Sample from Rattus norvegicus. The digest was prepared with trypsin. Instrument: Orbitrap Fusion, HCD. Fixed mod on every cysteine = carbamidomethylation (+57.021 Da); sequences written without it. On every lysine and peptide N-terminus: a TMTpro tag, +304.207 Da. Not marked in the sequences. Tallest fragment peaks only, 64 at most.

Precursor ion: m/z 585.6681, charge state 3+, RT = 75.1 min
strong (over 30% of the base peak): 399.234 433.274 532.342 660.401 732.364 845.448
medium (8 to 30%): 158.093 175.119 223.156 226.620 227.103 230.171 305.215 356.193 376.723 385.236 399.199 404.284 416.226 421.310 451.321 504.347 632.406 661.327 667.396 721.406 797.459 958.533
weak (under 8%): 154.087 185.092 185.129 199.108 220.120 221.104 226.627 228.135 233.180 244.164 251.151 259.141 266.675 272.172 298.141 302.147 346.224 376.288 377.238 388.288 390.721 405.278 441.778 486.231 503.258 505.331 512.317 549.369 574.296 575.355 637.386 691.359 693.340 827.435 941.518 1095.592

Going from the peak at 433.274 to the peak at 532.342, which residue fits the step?
The distance between the peaks is 99.068, which fits the residue mass of valine (V), 99.068.

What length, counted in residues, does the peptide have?
Number of residues: 14.

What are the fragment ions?
175.12  y1+ +R
416.23  y4+ +PSG
503.26  y5+ +S
574.30  y6+ +A
661.33  y7+ +S
732.36  y8+ +A
845.45  y9+ +L
958.53  y10+ +I
1095.59  y11+ +H
433.27  b1+ +Q
532.34  b2+ +V
660.40  b3+ +Q
797.46  b4+ +H
399.23  b4++
512.32  b6++ +IL
158.09  y1-NH3+
302.15  y3-NH3+
399.20  y4-NH3+
486.23  y5-NH3+
827.44  y9-H2O+
390.72  b4-NH3++
405.28  a1+
504.35  a2+
632.41  a3+
185.09  int. SP
185.13  int. LA
223.16  int. HI-CO
228.14  int. VQ
251.15  int. HI
305.22  tag ion

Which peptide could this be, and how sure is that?
QVQHILASASPSGR (almost certain, 99%)

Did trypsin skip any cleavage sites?
The peptide contains none.

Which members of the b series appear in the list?
b1, b2, b3, b4 and b6.